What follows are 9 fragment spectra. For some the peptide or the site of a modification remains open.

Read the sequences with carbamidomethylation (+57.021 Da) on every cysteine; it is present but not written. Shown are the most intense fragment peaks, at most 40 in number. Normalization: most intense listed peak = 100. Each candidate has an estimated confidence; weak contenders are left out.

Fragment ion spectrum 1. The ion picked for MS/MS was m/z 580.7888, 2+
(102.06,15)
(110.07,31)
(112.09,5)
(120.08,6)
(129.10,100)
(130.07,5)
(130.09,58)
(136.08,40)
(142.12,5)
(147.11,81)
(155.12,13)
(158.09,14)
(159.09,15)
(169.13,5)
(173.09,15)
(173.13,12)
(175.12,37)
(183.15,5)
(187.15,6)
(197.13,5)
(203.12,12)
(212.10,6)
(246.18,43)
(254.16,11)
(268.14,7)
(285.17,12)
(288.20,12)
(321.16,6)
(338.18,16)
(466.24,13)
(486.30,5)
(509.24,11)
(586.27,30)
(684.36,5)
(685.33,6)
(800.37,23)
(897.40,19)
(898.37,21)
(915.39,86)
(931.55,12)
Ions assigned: 147.11 [y1 +K] | 246.18 [y2 +V] | 285.17 [b2 +QR] | 586.27 [b4 +WD] | 800.37 [b6 +VD] | 915.39 [b7 +D] | 129.10 [y1-H2O] | 130.09 [y1-NH3] | 268.14 [b2-NH3] | 898.37 [b7-NH3] | 112.09 [R-NH3 immonium] | 159.09 [W immonium]
Candidate: QRWDVDDVK
How sure: 99%
Could also be: none close
Modifications: none
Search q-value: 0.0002
Observed mass: 1159.563 Da

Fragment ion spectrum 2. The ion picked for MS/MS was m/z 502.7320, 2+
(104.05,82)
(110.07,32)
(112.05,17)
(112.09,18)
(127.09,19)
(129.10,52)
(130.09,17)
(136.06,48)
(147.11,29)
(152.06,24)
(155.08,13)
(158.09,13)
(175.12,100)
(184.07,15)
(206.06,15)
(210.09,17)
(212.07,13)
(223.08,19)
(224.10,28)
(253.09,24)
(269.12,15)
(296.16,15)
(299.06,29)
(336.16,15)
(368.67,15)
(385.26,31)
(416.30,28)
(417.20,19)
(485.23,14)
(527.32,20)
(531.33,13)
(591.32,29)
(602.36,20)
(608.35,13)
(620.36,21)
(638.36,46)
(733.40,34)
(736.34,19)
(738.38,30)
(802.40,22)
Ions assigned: 175.12 [y1 +R] | 385.26 [y3 +PL] | 736.34 [y6 +PSS(+79.97)] | 368.67 [y6²⁺] | 417.20 [y7²⁺ +P] | 269.12 [b3 +NGP] | 158.09 [y1-NH3] | 638.36 [y6-H3PO4] | 112.09 [R-NH3 immonium]
Candidate: NGPPSS(+79.97)PLR
How sure: 85%
Could also be: NGPPS(+79.97)SPLR 10%
Modifications: phosphorylation on S6
Observed mass: 1003.449 Da

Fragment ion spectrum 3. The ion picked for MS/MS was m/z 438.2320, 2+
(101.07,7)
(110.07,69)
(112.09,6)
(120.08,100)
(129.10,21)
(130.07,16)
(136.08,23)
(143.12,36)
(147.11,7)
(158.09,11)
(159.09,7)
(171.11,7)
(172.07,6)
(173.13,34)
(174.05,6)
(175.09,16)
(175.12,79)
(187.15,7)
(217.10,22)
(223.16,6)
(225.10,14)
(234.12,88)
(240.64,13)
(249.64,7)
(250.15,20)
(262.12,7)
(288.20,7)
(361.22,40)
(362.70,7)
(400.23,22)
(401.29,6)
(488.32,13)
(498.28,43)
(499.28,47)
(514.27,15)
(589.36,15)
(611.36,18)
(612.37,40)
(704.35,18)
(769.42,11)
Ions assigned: 175.12 [y1 +R] | 288.20 [y2 +L] | 401.29 [y3 +L] | 488.32 [y4 +S] | 589.36 [y5 +T] | 172.07 [b2 +NG] | 158.09 [y1-NH3] | 112.09 [R-NH3 immonium]
Candidate: NGDTSLLR
How sure: 90%
Could also be: none close
Modifications: none
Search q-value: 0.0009
Observed mass: 874.449 Da

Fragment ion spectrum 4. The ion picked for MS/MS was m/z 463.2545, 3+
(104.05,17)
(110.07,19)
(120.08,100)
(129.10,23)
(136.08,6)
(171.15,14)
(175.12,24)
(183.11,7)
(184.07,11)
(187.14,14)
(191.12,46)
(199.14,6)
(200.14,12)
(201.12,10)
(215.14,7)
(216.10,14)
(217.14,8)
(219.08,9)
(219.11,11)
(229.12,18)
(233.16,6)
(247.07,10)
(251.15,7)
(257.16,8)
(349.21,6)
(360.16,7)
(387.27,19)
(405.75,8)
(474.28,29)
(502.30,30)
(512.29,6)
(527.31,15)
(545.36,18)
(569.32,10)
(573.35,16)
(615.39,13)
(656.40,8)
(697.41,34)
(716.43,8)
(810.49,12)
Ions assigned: 527.31 [y4] | 697.41 [y6 +GL] | 349.21 [y6²⁺] | 810.49 [y7 +L] | 405.75 [y7²⁺] | 219.11 [b2 +AF] | 129.10 [y1-H2O] | 191.12 [a2] | 183.11 [internal LS-H2O] | 201.12 [internal LS] | 219.08 [internal DM-CO] | 229.12 [internal LD] | 247.07 [internal DM] | 360.16 [internal LDM] | 104.05 [M immonium] | 110.07 [H immonium] | 120.08 [F immonium]
Candidate: AFLDMLGLSHRK
How sure: 90%
Could also be: none close
Modifications: none
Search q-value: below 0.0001
Observed mass: 1386.742 Da

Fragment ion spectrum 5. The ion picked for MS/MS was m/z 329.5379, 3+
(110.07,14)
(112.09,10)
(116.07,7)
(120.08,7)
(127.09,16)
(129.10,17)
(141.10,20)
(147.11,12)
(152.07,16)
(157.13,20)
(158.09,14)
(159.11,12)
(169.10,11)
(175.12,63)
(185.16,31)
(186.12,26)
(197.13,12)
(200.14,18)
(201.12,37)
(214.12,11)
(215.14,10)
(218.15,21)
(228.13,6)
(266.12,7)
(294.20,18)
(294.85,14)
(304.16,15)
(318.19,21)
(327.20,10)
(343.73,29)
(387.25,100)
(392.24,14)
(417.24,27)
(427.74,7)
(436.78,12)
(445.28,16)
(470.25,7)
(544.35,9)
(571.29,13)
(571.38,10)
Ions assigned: 147.11 [y1 +K] | 218.15 [y2 +A] | 445.28 [y4 +NI] | 201.12 [b2 +TV] | 129.10 [y1-H2O] | 200.14 [y2-H2O]
Candidate: TVDLLNIAK
How sure: 75%
Could also be: something unlisted 25%
Observed mass: 985.592 Da

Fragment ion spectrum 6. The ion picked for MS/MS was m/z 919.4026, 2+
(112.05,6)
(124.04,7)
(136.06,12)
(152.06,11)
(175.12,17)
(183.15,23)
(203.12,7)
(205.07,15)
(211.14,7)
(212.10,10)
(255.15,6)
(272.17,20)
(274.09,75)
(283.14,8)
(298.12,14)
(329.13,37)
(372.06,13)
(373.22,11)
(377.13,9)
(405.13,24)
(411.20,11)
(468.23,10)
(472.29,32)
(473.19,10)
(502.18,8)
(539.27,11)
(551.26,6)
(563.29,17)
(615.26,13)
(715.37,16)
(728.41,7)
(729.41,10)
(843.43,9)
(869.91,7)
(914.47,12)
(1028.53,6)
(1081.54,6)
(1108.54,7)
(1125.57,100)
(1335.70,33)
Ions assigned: 175.12 [y1 +R] | 272.17 [y2 +P] | 373.22 [y3 +T] | 472.29 [y4 +V] | 715.37 [y7 +GAD] | 843.43 [y8 +Q] | 914.47 [y9 +A] | 1125.57 [y11 +PN] | 563.29 [y11²⁺] | 1335.70 [y13 +PI] | 205.07 [b2 +GM(+15.99)] | 372.06 [b3 +S(+79.97)] | 255.15 [y2-NH3] | 1108.54 [y11-NH3] | 274.09 [b3-H3PO4] | 405.13 [b4-H3PO4] | 502.18 [b5-H3PO4] | 615.26 [b6-H3PO4] | 183.15 [internal PI-CO] | 211.14 [internal PI] | 212.10 [internal PN] | 283.14 [internal PNA]
Candidate: GM(+15.99)S(+79.97)MPIPNAQGADVTPR
How sure: 99%
Could also be: none close
Modifications: oxidation on M2 and phosphorylation on S3
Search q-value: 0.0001
Observed mass: 1836.791 Da

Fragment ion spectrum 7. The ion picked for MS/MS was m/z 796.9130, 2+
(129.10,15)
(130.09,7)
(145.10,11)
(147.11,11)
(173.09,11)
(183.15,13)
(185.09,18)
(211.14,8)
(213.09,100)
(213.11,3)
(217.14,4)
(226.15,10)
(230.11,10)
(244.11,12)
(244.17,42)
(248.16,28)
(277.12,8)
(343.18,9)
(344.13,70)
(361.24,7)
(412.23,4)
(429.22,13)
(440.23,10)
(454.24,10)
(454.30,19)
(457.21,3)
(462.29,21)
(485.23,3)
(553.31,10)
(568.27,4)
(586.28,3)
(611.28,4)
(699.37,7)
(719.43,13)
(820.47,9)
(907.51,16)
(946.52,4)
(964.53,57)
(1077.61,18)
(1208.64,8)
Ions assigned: 147.11 [y1 +K] | 248.16 [y2 +T] | 361.24 [y3 +I] | 462.29 [y4 +T] | 719.43 [y7 +GSI] | 820.47 [y8 +T] | 907.51 [y9 +S] | 964.53 [y10 +G] | 1077.61 [y11 +L] | 1208.64 [y12 +M] | 173.09 [b2 +AT] | 129.10 [y1-H2O] | 130.09 [y1-NH3] | 946.52 [y10-H2O] | 611.28 [b6-H2O] | 145.10 [a2] | 344.13 [internal PDM] | 457.21 [internal PDML]
Candidate: ATPDMLGSTGSITITK
How sure: 99%
Could also be: none close
Modifications: none
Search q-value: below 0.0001
Observed mass: 1591.811 Da

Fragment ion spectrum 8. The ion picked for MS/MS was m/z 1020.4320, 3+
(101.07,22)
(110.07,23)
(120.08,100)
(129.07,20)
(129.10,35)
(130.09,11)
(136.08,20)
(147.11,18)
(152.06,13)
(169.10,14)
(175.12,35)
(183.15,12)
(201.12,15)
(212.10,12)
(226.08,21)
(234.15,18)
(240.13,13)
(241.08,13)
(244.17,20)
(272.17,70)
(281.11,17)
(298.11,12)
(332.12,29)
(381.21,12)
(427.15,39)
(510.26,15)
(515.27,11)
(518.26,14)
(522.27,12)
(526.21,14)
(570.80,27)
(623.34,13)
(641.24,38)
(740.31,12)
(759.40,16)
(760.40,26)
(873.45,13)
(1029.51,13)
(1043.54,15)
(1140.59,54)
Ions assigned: 147.11 [y1 +K] | 234.15 [y2 +S] | 381.21 [y3 +F] | 510.26 [y4 +E] | 623.34 [y5 +I] | 760.40 [y6 +H] | 1043.54 [y8 +PW] | 522.27 [y8²⁺] | 1140.59 [y9 +P] | 570.80 [y9²⁺] | 129.10 [y1-H2O] | 130.09 [y1-NH3] | 518.26 [internal PPWH] | 101.07 [Q immonium] | 110.07 [H immonium] | 120.08 [F immonium]
Candidate: SS(+79.97)SFDCGDARPSTSQQQPPWHIEFSK
How sure: 20%
Could also be: S(+79.97)SSFDCGDARPSTSQQQPPWHIEFSK 20%; SSS(+79.97)FDCGDARPSTSQQQPPWHIEFSK 20%; SSSFDCGDARPSTS(+79.97)QQQPPWHIEFSK 10%; something unlisted 30%
Observed mass: 3058.274 Da

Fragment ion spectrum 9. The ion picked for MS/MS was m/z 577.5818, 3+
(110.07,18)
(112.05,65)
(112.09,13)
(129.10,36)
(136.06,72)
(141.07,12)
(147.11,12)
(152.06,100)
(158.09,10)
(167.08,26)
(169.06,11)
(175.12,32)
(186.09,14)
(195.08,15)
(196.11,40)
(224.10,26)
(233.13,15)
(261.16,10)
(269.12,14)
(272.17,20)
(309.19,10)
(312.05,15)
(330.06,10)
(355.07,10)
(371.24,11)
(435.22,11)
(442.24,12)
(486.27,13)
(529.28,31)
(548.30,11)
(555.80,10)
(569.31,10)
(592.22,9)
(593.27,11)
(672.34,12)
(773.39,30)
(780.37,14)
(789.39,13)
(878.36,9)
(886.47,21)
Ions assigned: 175.12 [y1 +R] | 593.27 [y5] | 878.36 [b8] | 158.09 [y1-NH3] | 442.24 [y4-CH4SO] | 529.28 [y5-CH4SO] | 789.39 [y7-CH4SO] | 592.22 [b5-H2O] | 780.37 [b8-H3PO4] | 112.09 [R-NH3 immonium]
Candidate: RAS(+79.97)QSPGNPYSPSM(+15.99)R
How sure: 30%
Could also be: RASQS(+79.97)PGNPYSPSM(+15.99)R 30%; something unlisted 40%
Observed mass: 1729.724 Da

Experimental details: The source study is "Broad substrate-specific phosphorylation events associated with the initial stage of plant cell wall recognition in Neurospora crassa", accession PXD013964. Sample source (organism): Neurospora crassa. Protease for the digest: trypsin. Acquisition was done on Q Exactive.